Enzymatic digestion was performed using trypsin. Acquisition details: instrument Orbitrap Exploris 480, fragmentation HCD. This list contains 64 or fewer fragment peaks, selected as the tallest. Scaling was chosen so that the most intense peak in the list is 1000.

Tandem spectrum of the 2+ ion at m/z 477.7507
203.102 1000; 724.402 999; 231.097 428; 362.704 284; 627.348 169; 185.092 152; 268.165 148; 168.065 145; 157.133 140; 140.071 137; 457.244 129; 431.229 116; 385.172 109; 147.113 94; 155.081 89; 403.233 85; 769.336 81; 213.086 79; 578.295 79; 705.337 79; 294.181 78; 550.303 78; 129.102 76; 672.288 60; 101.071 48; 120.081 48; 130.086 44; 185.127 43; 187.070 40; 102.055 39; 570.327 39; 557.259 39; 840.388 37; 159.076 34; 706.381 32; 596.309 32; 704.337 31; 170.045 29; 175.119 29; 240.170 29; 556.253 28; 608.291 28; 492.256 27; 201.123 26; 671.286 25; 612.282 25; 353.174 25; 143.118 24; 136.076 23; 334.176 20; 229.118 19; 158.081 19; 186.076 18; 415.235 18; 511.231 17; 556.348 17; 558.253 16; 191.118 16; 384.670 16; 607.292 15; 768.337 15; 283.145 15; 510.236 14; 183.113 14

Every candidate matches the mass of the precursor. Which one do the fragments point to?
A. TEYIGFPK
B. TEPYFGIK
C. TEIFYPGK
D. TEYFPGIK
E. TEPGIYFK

E, i.e. TEPGIYFK. Matching the b and y ions to the spectrum gives 4 for A, 5 for B, 4 for C, 4 for D and 9 for E.

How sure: 99%
Fragment annotation:
- immonium E, 102.055
- immonium F, 120.081
- y1-H2O, 129.102
- y1-NH3, 130.086
- immonium Y, 136.076
- y1, 147.113
- internal-PG, 155.081
- a2, 203.102
- b2-H2O, 213.086
- b2, 231.097
- internal-PGI, 268.165
- y2, 294.181
- internal-GIY, 334.176
- y6++, 362.704
- b4, 385.172
- internal-PGIY, 431.229
- y3, 457.244
- y4, 570.327
- internal-PGIYF, 578.295
- y5, 627.348
- y6, 724.402